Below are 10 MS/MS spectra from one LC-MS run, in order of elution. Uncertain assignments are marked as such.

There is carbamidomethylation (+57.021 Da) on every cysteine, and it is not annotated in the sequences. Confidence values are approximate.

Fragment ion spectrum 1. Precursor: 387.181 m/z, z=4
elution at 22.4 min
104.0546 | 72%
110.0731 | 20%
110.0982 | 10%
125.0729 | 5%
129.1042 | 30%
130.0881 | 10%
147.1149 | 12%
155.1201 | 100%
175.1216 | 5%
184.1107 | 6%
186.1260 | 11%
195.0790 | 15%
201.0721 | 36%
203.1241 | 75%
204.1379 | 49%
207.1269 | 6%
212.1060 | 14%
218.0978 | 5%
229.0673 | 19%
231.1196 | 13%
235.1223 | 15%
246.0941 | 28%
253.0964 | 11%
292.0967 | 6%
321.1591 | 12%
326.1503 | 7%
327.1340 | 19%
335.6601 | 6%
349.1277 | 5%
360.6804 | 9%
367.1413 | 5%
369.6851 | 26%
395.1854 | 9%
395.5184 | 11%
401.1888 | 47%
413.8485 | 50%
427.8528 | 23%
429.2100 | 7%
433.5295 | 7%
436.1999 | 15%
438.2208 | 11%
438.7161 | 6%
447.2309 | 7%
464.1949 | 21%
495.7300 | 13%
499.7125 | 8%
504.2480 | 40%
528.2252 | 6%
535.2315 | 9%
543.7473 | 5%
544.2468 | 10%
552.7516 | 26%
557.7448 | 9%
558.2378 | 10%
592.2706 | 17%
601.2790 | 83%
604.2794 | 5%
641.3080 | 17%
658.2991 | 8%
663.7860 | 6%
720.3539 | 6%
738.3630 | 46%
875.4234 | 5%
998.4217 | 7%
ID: VMNPNDHPHGGGEGK [very strong, 99%]
Mods: none | Intensity explained: 67% | Neutral mass: 1544.695 Da
Fragment ions:
mz,ion
601.2790,y12++
203.1241,a2
104.0546,immonium M
204.1379,y2
401.1888,y12+++
738.3630,y8
504.2480,y6
129.1042,y1-H2O
246.0941,internal MN
552.7516,y11++
369.6851,y8++
464.1949,internal PNDH
110.0731,immonium H
327.1340,internal PND
592.2706,y12-H2O++
641.3080,y7
235.1223,internal HP
212.1060,internal NP
495.7300,y10++
231.1196,b2
321.1591,y7++
147.1149,y1
186.1260,y2-H2O
253.0964,internal DH
130.0881,y1-NH3
535.2315,internal PHGGGE
360.6804,y8-H2O++
658.2991,y13++
326.1503,internal NPN
447.2309,y5
184.1107,internal NP-CO
720.3539,y8-H2O
207.1269,internal HP-CO
218.0978,internal MN-CO
875.4234,y9
543.7473,y11-H2O++
367.1413,internal NDH

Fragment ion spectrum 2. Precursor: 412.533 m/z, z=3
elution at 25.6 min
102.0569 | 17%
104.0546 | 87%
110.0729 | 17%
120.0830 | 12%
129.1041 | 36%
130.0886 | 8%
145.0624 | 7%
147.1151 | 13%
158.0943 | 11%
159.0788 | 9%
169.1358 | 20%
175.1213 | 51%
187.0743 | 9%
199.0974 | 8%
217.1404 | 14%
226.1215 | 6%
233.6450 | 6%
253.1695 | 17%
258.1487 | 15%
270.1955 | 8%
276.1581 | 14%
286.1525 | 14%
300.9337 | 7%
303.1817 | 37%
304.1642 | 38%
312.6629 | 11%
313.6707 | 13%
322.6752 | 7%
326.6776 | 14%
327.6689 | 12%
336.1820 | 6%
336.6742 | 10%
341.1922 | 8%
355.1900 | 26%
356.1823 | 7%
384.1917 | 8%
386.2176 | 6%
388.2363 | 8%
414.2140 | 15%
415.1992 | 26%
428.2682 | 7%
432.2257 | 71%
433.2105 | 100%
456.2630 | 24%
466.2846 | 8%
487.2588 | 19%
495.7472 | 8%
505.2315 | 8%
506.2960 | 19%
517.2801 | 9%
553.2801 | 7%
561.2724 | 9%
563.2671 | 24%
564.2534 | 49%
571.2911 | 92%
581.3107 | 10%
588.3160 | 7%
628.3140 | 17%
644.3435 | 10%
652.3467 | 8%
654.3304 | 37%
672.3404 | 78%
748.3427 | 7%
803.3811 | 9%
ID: LRGEDTMEQ(deam)R [moderate, 80%]; LRGEDTMEQR selected as M+1 [very weak, 15%]
The 1 Da shift has two readings: isotope or deamidation.
Neutral mass: 1234.577 Da
Fragment ions (best match):
mz,ion
433.2105,y3
571.2911,b5
104.0546,immonium M
672.3404,b6
175.1213,y1
564.2534,y4
304.1642,y2
654.3304,b6-H2O
415.1992,y3-H2O
456.2630,b4
102.0569,immonium E
253.1695,b2-NH3
286.1525,b5++
327.6689,b6-H2O++
158.0943,y1-NH3
336.6742,b6++
644.3435,a6
187.0743,internal GE
803.3811,b7
159.0788,internal GE-CO
270.1955,b2
553.2801,b5-H2O
428.2682,a4

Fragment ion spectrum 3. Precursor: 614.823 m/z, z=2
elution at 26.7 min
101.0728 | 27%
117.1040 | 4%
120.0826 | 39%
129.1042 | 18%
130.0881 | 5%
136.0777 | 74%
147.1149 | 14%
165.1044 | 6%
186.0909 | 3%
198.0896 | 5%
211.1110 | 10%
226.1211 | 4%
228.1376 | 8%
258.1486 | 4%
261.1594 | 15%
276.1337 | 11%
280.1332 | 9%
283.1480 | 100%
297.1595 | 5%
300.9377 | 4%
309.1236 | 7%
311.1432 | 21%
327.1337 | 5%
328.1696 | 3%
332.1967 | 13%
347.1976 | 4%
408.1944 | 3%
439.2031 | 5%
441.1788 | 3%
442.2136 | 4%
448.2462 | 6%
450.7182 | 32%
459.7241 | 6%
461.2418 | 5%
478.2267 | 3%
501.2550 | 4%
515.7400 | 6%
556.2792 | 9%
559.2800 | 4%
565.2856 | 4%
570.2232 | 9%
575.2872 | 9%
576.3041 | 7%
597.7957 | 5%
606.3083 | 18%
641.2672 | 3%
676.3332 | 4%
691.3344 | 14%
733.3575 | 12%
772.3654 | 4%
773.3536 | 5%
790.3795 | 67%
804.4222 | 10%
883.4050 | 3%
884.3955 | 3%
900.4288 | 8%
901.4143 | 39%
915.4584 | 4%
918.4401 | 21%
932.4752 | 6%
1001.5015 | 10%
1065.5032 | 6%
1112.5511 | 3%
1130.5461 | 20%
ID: VQS(-h2o)QLDQTAEK [strong, 90%]
Mods: dehydration on S3 | Intensity explained: 26% | From protein: Glycerol dehydrogenase (RAK27_13715, A0AAW9K559) | Protein positions: 44-54 | Organism: Carnobacterium maltaromaticum | Neutral mass: 1227.631 Da
Fragment ions:
mz,ion
101.0728,immonium Q
606.3083,precursor-NH3++
129.1042,y1-H2O
147.1149,y1
691.3344,y6
804.4222,y7
211.1110,b2-NH3
1001.5015,y9
280.1332,b3-NH3
556.2792,y10-H2O++
228.1376,b2
576.3041,y5
1065.5032,b10-NH3
448.2462,y4
932.4752,y8
130.0881,y1-NH3
297.1595,b3
559.2800,y5-NH3
565.2856,y10++
347.1976,y3
915.4584,y8-NH3
258.1486,y2-H2O
501.2550,y9++
408.1944,b4-NH3

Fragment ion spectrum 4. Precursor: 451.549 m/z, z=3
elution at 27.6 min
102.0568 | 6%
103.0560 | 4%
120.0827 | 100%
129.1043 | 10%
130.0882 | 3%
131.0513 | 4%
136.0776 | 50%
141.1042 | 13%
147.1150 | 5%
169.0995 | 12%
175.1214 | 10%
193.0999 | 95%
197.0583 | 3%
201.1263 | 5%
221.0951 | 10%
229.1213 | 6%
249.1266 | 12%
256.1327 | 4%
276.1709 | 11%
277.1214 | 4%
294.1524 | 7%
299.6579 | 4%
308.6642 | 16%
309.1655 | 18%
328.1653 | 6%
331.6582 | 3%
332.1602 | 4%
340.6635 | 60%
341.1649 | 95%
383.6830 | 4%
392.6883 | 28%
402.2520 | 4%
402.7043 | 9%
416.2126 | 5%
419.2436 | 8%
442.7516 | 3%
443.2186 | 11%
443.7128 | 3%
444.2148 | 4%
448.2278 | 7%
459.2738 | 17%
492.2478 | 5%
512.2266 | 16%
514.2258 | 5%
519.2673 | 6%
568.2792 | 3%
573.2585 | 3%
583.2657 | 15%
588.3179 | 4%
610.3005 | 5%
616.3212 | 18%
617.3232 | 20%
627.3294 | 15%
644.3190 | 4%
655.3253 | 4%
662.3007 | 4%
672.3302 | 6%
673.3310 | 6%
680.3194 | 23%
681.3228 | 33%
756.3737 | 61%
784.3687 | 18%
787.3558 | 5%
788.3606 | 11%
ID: unassigned
Neutral mass: 1351.625 Da

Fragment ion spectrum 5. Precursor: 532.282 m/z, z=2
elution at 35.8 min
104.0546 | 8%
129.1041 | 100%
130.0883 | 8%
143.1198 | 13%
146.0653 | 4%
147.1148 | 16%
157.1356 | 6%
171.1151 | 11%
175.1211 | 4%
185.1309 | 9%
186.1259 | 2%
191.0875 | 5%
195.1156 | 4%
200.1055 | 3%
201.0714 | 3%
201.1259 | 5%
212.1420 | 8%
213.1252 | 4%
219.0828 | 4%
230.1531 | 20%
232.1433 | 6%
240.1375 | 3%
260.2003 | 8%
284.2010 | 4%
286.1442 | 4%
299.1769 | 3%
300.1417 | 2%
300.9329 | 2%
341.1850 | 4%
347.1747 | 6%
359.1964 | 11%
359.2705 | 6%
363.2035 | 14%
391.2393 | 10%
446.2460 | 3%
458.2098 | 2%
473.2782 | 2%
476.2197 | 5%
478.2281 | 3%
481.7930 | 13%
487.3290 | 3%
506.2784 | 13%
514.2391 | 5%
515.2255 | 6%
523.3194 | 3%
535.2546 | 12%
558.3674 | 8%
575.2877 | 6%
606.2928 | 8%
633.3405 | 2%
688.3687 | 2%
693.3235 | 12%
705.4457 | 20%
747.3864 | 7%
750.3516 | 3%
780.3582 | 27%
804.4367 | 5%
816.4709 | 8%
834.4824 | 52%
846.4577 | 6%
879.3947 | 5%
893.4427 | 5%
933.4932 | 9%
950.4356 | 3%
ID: GLLSSAGN(deam)TSR [very strong, 99%]
Mods: deamidation on N8 | Intensity explained: 20% | From protein: Peptidoglycan binding domain protein (BN424_mp0035, A0A1Z5AWZ2) | Protein positions: 17-27 | Organism: Carnobacterium maltaromaticum | Neutral mass: 1062.549 Da
Fragment ions:
mz,ion
780.3582,y8
363.2035,y3
143.1198,a2
693.3235,y7
535.2546,y5
171.1151,b2
606.2928,y6
893.4427,y9
175.1211,y1
284.2010,b3
478.2281,y4

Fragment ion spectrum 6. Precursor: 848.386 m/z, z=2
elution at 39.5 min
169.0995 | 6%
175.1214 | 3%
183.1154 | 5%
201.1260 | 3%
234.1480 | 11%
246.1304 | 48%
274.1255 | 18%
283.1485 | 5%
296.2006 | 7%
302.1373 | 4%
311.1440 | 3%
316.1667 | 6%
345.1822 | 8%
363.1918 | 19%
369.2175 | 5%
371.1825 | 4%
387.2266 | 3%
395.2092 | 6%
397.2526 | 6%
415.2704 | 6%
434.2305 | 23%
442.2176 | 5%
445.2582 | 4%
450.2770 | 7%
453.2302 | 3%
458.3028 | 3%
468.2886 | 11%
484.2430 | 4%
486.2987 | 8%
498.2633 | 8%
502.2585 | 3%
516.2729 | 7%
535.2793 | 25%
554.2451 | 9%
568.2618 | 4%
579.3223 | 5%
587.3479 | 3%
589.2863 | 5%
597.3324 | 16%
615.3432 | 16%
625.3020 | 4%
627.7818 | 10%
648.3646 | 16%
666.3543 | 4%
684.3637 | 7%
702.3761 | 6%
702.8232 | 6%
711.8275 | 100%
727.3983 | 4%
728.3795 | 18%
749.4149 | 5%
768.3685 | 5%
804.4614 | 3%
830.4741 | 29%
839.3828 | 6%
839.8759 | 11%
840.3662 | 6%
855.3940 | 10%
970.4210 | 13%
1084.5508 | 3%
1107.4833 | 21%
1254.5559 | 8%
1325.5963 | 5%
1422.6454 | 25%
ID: CLPAFHDTETEYGR [very strong, 99%]
Mods: only the fixed ones | Intensity explained: 51% | From protein: Ornithine carbamoyltransferase (argF, A0AAW9K323) | Protein positions: 273-286 | Organism: Carnobacterium maltaromaticum | Neutral mass: 1694.757 Da
Fragment ions:
mz,ion
711.8275,y12++
246.1304,a2
1422.6454,y12
1107.4833,y9
274.1255,b2
970.4210,y8
839.8759,precursor-NH3++
855.3940,y7
627.7818,y10++
554.2451,y9++
1254.5559,y10
395.2092,y3
316.1667,internal PAF
702.8232,y12-H2O++
169.0995,internal PA
839.3828,precursor-H2O++
589.2863,b5
768.3685,y13++
442.2176,b4
1325.5963,y11
625.3020,y5
371.1825,b3
568.2618,internal PAFHD
175.1214,y1
453.2302,internal PAFH

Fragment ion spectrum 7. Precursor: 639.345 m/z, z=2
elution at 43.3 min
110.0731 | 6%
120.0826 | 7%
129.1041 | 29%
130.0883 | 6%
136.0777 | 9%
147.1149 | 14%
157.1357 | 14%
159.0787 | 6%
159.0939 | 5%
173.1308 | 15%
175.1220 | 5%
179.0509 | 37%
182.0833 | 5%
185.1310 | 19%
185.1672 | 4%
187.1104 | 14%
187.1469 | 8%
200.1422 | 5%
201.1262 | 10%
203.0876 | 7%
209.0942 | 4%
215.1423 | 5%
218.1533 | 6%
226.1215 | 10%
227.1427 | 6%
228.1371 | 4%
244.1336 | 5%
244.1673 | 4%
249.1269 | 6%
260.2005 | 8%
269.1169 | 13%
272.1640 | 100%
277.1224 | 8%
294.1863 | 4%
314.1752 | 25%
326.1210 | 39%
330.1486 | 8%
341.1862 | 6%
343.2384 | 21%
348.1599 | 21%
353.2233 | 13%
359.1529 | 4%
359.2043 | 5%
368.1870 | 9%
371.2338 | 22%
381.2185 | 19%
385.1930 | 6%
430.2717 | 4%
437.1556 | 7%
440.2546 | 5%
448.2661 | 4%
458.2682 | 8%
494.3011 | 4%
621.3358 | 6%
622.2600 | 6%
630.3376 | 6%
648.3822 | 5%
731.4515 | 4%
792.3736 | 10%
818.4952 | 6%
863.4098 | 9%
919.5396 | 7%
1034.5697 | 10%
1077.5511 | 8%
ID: DKDTSGLLMVAK [strong, 90%]
Mods: none | Intensity explained: 17% | Neutral mass: 1276.675 Da
Fragment ions:
mz,ion
129.1041,y1-H2O
147.1149,y1
226.1215,b2-H2O
201.1262,y2-NH3
1034.5697,y10
919.5396,y9
218.1533,y2
630.3376,precursor-H2O++
130.0883,y1-NH3
818.4952,y8
244.1336,b2
200.1422,y2-H2O
731.4515,y7
448.2661,y4

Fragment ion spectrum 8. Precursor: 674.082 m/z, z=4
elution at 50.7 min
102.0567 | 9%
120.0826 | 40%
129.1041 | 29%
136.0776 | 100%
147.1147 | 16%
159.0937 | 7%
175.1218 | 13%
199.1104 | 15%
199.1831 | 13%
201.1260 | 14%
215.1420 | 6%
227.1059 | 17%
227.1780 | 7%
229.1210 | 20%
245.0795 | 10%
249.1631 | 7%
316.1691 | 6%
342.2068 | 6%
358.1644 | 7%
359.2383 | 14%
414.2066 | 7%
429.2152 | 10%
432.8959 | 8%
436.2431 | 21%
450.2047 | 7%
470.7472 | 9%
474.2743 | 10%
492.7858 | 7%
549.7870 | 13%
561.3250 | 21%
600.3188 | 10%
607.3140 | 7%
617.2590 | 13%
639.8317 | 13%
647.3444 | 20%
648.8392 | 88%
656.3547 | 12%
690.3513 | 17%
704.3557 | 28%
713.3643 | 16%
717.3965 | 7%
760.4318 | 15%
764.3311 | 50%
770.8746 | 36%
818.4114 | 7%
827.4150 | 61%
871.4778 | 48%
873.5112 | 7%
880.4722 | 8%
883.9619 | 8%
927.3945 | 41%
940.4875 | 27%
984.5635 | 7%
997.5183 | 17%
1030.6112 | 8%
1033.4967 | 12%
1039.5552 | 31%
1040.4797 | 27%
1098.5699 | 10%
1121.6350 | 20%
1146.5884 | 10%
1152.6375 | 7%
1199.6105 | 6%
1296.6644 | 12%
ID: KSN(deam)GDNFYILDEPTTGLHTDDIAR [moderate, 70%]; KSNGDN(deam)FYILDEPTTGLHTDDIAR [very weak, 20%]
Positional isomers that this scan does not fully resolve.
From protein: UvrABC system protein A (uvrA, A0AAW9JU16) | Protein positions: 845-868 | Organism: Carnobacterium maltaromaticum | Neutral mass: 2692.299 Da
Fragment ions (best match):
mz,ion
136.0776,immonium Y
648.8392,y12++
827.4150,y7
764.3311,b7
927.3945,b8
120.0826,immonium F
770.8746,y14++
704.3557,y13-H2O++
940.4875,y8
1040.4797,b9
229.1210,internal LD
227.1059,internal EP
690.3513,y6
997.5183,y9
713.3643,y13++
199.1104,b2-NH3
201.1260,internal LD-CO
359.2383,y3
639.8317,y12-H2O++
549.7870,y10++
199.1831,internal IL-CO
175.1218,y1
617.2590,b6
1296.6644,y12
600.3188,y11++
474.2743,y4
245.0795,internal DE
1098.5699,y10
102.0567,immonium E
470.7472,y8++
432.8959,y12+++
883.9619,y16++
227.1780,internal IL
358.1644,internal LDE
414.2066,y7++
818.4114,y15-H2O++
1199.6105,y11
342.2068,internal ILD

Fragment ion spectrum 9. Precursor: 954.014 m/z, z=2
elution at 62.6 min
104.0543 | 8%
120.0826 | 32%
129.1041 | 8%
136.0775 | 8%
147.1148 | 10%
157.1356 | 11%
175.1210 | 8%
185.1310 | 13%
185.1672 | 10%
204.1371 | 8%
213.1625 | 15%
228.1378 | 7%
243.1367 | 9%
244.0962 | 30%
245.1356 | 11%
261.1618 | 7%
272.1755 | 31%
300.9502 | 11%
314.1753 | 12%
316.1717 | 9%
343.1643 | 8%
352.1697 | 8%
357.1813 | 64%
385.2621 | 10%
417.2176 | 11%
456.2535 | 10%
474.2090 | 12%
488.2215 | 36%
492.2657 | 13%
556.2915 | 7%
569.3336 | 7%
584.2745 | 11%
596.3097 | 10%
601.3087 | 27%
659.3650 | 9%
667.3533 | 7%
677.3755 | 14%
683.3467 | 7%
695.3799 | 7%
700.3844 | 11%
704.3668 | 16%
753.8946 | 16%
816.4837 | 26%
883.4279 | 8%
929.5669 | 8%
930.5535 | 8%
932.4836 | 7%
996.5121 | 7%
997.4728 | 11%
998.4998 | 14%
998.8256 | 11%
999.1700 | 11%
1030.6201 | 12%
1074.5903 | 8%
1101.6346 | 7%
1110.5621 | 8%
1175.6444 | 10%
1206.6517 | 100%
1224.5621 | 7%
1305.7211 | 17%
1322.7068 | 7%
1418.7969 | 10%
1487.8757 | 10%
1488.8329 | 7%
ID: NELMLVPILSEASAYQK selected as M+1 [very strong, 99%]
Mods: none | Intensity explained: 46% | From protein: Na+/H+ antiporter (RAK27_06485, A0AAW9K1A9) | Protein positions: 434-450 | Organism: Carnobacterium maltaromaticum | Neutral mass: 1906.013 Da (M+1 peak)
Fragment ions:
mz,ion
1206.6517,y11
357.1813,b3
488.2215,b4
244.0962,b2
601.3087,b5
1305.7211,y12
213.1625,internal LV
245.1356,internal LM
700.3844,b6
185.1672,internal LV-CO
147.1148,y1
1418.7969,y13
596.3097,y5
243.1367,internal EL
883.4279,y8
104.0543,immonium M
129.1041,y1-H2O
136.0775,immonium Y
683.3467,b6-NH3
667.3533,y6
996.5121,y9

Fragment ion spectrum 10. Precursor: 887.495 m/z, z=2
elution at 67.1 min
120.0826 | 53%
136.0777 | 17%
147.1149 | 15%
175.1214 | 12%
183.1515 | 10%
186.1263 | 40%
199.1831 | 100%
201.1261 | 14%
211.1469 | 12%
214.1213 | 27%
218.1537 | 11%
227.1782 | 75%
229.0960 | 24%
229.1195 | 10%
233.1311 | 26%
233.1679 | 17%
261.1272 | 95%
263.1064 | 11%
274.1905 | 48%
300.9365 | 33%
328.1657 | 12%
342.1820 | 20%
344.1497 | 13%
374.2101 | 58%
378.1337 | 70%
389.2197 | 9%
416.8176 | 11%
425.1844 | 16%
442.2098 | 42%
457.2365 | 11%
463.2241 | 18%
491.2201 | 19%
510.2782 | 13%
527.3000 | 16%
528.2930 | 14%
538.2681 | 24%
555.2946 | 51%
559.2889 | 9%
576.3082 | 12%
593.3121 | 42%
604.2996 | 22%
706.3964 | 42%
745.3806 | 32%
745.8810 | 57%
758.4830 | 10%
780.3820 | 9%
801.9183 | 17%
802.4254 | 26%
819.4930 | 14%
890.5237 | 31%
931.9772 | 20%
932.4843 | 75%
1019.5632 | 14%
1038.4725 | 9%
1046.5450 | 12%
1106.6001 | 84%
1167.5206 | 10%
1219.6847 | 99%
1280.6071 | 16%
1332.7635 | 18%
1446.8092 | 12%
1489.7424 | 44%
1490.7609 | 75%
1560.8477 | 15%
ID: NVNNIISEAILGFDVR [very strong, 99%]
Mods: none | Intensity explained: 38% | From protein: Enolase (eno, A0AAW9JYH5) | Protein positions: 70-85 | Organism: Carnobacterium maltaromaticum | Neutral mass: 1772.975 Da
Fragment ions:
mz,ion
1219.6847,y11
1106.6001,y10
120.0826,immonium F
555.2946,b5
274.1905,y2
706.3964,y6
442.2098,b4
593.3121,y5
186.1263,a2
890.5237,y8
214.1213,b2
538.2681,b5-NH3
342.1820,internal NNI
1332.7635,y12
425.1844,b4-NH3
527.3000,a5
1560.8477,y14
1019.5632,y9
175.1214,y1
328.1657,b3
1446.8092,y13
389.2197,y3

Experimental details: Digestion of the proteins employed trypsin. Spectra were acquired by HCD fragmentation; the instrument was Q Exactive HF-X.